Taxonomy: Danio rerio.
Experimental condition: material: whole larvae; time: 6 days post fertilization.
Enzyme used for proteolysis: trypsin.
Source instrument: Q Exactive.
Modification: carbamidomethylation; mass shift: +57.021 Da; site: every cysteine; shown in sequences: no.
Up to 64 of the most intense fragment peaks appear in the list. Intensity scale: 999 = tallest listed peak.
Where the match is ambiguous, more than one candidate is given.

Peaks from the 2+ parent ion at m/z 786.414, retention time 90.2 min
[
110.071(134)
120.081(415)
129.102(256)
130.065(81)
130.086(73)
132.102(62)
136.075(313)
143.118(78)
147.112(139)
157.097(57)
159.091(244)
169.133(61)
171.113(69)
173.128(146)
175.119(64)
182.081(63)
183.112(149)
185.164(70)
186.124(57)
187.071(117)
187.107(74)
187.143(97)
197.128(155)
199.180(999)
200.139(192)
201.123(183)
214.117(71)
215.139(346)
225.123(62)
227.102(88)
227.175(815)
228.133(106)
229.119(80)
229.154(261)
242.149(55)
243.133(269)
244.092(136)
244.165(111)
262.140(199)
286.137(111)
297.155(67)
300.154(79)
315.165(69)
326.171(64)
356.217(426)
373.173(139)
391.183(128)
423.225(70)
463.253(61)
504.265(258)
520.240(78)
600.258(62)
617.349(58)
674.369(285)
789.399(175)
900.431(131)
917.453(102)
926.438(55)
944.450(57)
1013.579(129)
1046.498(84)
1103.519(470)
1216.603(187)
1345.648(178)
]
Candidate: LLELGEQDGLLEDK [very strong]
PTMs: none | Elemental formula: C68H114N16O26 | Share of listed intensity explained: 61% | Backbone bonds with an ion: 12 of 13 | From protein: Integrin beta-4 isoform X1 (itgb4, A0AC58G6C8) | Organism: Danio rerio
What each peak is: a2 = 199.180, b2 = 227.175, y10 = 1103.519, b3 = 356.217, int(LE-CO) = 215.139, y6 = 674.369, int(LE) = 243.133, y4 = 504.265, y1-H2O = 129.102, y2 = 262.140, y11 = 1216.603, y12 = 1345.648, y7 = 789.399, y1 = 147.112, y3-H2O = 373.173, int(QD) = 244.092, y8-NH3 = 900.431, y3 = 391.183, int(GE) = 187.071, int(DGL) = 286.137, y8 = 917.453, y9 = 1046.498, int(ELG) = 300.154, int(LG-CO) = 143.118, y1-NH3 = 130.086, int(LG) = 171.113, int(LE-H2O) = 225.123, y5 = 617.349